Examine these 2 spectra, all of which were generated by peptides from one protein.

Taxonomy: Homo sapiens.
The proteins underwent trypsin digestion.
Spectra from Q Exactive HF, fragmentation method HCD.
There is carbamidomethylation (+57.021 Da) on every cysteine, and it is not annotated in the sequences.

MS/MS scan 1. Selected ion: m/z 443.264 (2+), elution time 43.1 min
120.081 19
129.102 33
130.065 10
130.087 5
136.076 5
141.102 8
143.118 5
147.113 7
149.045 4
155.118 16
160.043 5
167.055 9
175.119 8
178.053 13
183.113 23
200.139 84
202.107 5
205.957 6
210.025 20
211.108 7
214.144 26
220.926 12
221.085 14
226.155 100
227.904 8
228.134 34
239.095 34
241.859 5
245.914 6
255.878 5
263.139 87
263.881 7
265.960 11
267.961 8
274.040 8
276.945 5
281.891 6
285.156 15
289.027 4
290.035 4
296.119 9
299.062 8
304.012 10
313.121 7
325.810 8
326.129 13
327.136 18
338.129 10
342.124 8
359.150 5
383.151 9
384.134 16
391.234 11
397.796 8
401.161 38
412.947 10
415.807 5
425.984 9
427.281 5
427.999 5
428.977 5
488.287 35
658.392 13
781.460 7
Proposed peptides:
- NLGIPKPF 98%
Peak annotations:
mz,ion
263.139,y2
391.234,y3
488.287,y4
658.392,y6
228.134,b2
285.156,b3
211.108,b2-NH3
200.139,a2
120.081,immonium F

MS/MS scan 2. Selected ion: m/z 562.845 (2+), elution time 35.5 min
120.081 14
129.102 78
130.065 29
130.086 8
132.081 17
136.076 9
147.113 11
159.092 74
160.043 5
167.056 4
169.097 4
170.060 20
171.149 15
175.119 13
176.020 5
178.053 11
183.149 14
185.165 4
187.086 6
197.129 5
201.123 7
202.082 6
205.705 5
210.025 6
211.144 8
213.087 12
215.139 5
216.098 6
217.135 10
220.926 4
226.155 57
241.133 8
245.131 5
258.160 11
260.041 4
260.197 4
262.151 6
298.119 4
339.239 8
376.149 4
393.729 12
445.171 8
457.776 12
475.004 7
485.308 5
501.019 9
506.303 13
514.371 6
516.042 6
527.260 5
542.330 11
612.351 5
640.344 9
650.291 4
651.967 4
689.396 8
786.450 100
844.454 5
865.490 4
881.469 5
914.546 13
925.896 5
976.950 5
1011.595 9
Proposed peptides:
- IPKPFGPQIK 99%
Peak annotations:
mz,ion
147.113,y1
260.197,y2
485.308,y4
542.330,y5
689.396,y6
786.450,y7
393.729,y7²⁺
914.546,y8
457.776,y8²⁺
1011.595,y9
506.303,y9²⁺
211.144,b2
339.239,b3
865.490,b8
129.102,y1-H2O
130.086,y1-NH3
183.149,a2
527.260,internal-PFGPQ
640.344,internal-PFGPQI
120.081,immonium F

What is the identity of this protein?
Inactive protein-arginine deiminase type-6 (PADI6, Q6TGC4).

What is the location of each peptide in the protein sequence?
NLGIPKPF (626-633), IPKPFGPQIK (629-638).

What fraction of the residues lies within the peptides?
In residues: 13 of 694, or 2%.